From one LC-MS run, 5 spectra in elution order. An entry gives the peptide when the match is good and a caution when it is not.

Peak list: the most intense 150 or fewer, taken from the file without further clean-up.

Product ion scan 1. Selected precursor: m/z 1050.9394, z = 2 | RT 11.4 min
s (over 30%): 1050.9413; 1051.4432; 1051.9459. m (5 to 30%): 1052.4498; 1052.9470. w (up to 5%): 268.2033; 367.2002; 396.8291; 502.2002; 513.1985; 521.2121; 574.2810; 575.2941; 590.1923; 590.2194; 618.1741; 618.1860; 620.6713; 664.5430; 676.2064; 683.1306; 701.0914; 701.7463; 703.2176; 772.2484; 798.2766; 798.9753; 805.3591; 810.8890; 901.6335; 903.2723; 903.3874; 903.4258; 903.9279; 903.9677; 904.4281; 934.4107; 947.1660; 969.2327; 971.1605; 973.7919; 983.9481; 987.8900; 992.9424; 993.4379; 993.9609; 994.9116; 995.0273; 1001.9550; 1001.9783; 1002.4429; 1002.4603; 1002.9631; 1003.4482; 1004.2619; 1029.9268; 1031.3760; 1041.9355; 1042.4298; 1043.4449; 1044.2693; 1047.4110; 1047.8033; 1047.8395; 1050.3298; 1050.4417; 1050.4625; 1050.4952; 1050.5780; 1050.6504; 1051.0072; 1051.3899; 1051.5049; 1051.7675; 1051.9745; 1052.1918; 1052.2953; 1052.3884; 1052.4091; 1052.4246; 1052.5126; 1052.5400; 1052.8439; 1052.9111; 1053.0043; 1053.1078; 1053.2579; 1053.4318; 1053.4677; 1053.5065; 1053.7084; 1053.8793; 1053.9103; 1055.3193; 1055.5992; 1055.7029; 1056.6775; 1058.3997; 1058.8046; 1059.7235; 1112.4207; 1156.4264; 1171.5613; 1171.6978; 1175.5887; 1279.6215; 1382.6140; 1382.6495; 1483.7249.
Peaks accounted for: no assignments
Best match: unknown

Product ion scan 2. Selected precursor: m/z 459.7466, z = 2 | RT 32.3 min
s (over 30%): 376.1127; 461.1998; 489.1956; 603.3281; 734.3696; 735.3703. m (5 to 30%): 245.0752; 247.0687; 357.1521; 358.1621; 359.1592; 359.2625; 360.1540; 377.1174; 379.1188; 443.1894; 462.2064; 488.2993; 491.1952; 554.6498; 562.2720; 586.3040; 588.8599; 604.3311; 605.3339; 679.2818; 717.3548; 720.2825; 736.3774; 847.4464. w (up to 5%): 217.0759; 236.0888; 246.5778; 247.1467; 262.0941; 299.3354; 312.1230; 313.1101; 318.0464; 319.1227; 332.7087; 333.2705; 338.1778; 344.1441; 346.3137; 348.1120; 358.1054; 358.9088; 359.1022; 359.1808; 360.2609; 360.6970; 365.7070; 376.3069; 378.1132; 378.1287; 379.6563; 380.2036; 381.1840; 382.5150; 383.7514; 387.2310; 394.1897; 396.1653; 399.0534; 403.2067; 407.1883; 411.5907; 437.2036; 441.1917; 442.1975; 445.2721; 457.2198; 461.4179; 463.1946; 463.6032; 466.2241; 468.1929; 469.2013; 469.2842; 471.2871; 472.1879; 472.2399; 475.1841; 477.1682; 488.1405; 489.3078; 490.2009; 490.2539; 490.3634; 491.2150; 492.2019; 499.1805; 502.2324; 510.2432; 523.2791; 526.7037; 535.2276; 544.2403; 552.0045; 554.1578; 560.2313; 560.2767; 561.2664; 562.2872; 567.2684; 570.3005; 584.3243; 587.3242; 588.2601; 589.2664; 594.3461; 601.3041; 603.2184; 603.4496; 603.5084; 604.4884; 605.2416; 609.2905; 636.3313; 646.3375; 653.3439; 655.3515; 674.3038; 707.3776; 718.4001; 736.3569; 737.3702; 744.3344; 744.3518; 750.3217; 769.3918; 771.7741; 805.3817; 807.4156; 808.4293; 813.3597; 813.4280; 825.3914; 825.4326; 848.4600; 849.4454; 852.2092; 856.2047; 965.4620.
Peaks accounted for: 359.2625 [y(3)], 488.2993 [y(4)], 603.3281 [y(5)], 734.3696 [y(6)], 847.4464 [y(7)], 560.2313 [b(5)], 471.2871 [y(4)-NH3], 586.3040 [y(5)-NH3], 717.3548 [y(6)-NH3], 359.1808 [y(6)-NH3++], 358.1054 [internal MDE-H2O], 360.1540 [internal LMD], 376.1127 [internal MDE], 489.1956 [internal LMDE], 377.1174 [internal MDE isotope], 490.2009 [internal LMDE isotope], 604.3311 [y(5) isotope], 605.3339 [y(5) 2nd isotope], 735.3703 [y(6) isotope], 736.3774 [y(6) 2nd isotope]
Best match: ALMDEIVK (80%)

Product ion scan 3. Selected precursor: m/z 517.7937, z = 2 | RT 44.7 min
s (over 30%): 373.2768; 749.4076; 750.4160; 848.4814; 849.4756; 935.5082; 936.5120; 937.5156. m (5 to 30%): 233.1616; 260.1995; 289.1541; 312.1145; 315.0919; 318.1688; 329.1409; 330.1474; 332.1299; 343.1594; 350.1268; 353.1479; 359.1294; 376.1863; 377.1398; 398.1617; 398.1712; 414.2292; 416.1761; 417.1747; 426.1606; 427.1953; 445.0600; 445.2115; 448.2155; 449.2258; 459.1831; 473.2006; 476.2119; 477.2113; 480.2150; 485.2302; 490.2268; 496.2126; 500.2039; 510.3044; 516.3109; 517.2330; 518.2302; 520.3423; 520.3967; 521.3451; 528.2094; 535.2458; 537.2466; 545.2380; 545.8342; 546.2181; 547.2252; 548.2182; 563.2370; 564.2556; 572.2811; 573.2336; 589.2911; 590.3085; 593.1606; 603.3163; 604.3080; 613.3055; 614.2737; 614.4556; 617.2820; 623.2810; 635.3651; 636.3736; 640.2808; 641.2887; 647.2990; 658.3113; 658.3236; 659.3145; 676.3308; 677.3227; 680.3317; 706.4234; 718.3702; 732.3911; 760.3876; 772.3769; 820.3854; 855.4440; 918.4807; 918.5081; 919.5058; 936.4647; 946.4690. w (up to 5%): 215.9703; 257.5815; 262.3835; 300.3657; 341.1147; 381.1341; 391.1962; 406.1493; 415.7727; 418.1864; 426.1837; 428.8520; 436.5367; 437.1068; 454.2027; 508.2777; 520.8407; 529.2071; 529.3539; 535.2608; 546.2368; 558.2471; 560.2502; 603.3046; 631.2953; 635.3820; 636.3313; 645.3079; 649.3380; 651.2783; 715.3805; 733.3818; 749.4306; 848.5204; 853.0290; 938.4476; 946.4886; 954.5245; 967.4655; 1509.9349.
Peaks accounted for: 260.1995 [y(2)], 373.2768 [y(3)], 520.3423 [y(4)], 635.3651 [y(5)], 749.4076 [y(6)], 848.4814 [y(7)], 935.5082 [y(8)], 732.3911 [y(6)-NH3], 918.4807 [y(8)-NH3], 329.1409 [internal VND], 377.1398 [internal NDF], 476.2119 [internal VNDF], 490.2268 [internal NDFI], 750.4160 [y(6) isotope], 936.5120 [y(8) isotope], 937.5156 [y(8) 2nd isotope]
Best match: VSVNDFIIK (98%)
Calculated mass: 1033.5808 Da | Precursor error: -7.7 ppm

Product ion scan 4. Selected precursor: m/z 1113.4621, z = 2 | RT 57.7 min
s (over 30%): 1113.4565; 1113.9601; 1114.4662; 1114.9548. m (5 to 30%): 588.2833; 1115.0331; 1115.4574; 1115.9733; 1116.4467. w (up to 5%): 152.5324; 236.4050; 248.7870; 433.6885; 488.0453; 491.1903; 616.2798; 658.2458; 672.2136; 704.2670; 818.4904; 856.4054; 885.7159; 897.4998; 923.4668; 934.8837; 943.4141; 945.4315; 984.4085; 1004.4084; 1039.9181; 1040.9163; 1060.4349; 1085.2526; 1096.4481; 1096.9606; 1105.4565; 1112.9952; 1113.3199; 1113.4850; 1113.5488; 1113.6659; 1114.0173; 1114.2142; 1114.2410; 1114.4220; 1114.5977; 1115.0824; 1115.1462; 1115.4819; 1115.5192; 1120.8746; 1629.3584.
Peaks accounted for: 856.4054 [y(7)], 943.4141 [y(8)], 1039.9181 [y(18)++], 491.1903 [b(4)]
Best match: FPDMPDC(cam)SVYASSSVFC(cam)TR (60%)

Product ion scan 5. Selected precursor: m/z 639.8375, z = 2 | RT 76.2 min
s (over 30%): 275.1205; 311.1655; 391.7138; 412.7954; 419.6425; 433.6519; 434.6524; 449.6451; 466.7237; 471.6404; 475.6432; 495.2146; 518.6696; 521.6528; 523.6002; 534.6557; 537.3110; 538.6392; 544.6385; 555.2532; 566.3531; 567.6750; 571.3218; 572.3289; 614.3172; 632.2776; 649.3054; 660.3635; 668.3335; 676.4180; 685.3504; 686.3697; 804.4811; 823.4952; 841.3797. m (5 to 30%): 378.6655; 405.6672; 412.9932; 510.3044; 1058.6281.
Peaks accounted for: 537.3110 [y(4)], 685.3504 [b(7)], 668.3335 [b(7)-NH3]
Best match: SSLSPGRGKDFK (40%)

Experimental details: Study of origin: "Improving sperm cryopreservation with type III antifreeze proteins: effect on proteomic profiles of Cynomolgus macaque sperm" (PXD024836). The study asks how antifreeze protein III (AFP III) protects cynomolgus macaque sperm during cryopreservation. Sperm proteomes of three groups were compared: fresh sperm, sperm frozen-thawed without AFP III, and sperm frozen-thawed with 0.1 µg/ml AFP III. Washed sperm were sonicated in lysis buffer, and protein was quantified by BCA and digested with trypsin. Peptides were separated on a 25 cm C18 column with a nanoElute UHPLC and analysed label-free on a timsTOF Pro in PASEF mode. Recorded for this sample: organism: Macaca fascicularis; material: sperm. The sample was digested using trypsin. Instrument = timsTOF Pro.